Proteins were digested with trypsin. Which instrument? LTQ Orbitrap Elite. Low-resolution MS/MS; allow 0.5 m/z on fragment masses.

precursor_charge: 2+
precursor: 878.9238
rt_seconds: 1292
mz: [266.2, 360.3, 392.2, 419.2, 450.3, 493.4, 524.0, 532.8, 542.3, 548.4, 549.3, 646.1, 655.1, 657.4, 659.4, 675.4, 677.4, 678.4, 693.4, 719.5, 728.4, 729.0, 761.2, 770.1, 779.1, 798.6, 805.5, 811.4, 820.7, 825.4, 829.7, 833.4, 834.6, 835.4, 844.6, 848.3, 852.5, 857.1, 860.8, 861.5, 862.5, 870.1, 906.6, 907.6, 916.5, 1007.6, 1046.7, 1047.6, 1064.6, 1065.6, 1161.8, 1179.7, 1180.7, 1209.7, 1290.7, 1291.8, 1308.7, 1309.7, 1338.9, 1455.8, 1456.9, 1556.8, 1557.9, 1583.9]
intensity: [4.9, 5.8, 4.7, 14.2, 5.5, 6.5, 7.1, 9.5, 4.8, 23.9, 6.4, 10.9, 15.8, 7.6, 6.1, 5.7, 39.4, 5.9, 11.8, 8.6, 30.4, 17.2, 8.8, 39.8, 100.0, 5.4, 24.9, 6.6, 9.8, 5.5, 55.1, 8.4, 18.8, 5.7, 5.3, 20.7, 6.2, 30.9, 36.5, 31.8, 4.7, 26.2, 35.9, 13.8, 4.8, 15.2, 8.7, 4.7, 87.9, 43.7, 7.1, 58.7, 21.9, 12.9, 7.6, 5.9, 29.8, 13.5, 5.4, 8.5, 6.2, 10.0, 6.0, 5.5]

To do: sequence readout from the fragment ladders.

The uncharged mass of the precursor at m/z 878.9238 (2+) is 1755.833 Da.

Starting from water plus a proton (19.018), the y series reads from the C-terminus:
y 419.2: +400.2 = a gap of unknown composition
y 548.4: +129.2 = E
y 677.4: +129.0 = E
y 805.5: +128.1 = K/Q
y 906.6: +101.1 = T
y 1007.6: +101.0 = T
y 1064.6: +57.0 = G
y 1179.7: +115.1 = D
y 1308.7: +129.0 = E
y 1455.8: +147.1 = F
y 1556.8: +101.0 = T
From the last y ion to the whole peptide (MH+): 200.0 = a gap that fits A + E, or L/I + S, or T + V (order open)

Series: b; read from: N-terminus; start: a proton (1.007):
b 693.4: +692.4 = a gap of unknown composition
b 1209.7: +516.3 = a gap of unknown composition

The steps fix (200.0 Da)TFEDGTT(K/Q)EE(400.2 Da), where a mass stands for residues that they leave open.

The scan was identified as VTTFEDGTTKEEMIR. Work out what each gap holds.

The gap of 200.0 is VT, calculated 200.116.
The gap of 400.2 is MIR, calculated 400.226.
Its calculated mass is 1755.835 Da, and the precursor gives 1755.833.

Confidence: 0.99
Peaks accounted for: 779.1 (y13²⁺), 1064.6 (y9), 1179.7 (y10), 829.7 (y14²⁺), 1065.6 (y9 M+1), 770.1 (y13-H2O²⁺), 677.4 (y5), 906.6 (y7), 728.4 (y12²⁺), 1308.7 (y11), 870.1 (parent-H2O²⁺), 805.5 (y6), 548.4 (y4), 1180.7 (y10 M+1), 655.1 (y11²⁺), 1007.6 (y8), 419.2 (y3), 907.6 (y7 M+1), 1309.7 (y11 M+1), 1209.7 (b11), 693.4 (b6), 646.1 (y11-H2O²⁺), 1556.8 (y13), 820.7 (y14-H2O²⁺), 532.8 (y9²⁺), 1046.7 (y9-H2O), 719.5 (y12-H2O²⁺), 1455.8 (y12), 833.4 (b8-H2O), 1290.7 (y11-H2O), 1161.8 (y10-H2O), 524.0 (y9-H2O²⁺), 549.3 (y4 M+1), 1456.9 (y12 M+1), 659.4 (y5-H2O), 1557.9 (y13 M+1), 678.4 (y5 M+1), 675.4 (b6-H2O)